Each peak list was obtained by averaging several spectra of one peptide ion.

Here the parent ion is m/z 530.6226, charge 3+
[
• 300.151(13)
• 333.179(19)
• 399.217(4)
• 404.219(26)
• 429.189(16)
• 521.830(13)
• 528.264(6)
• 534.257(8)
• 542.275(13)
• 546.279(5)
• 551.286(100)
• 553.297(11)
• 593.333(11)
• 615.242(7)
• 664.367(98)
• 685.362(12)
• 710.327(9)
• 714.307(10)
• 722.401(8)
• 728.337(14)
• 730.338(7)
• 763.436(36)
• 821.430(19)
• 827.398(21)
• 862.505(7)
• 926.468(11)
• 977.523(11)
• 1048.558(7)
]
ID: GEELIADVVLFATGR 99%
PTMs: none
Elemental formula: C71H116N18O23
Residues the ladder does not order: G1-L4, T13-R15
Peak labels:
300.151,int. IAD
333.179,y3
399.217,int. IADV
404.219,y4
429.189,b4
534.257,y5-NH3
542.275,b5
551.286,y5
664.367,y6
710.327,b7-H2O
728.337,b7
763.436,y7
827.398,b8
862.505,y8
926.468,b9
977.523,y9
1048.558,y10

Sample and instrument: The sample under study is from Zea mays. Fragmentation type: CID.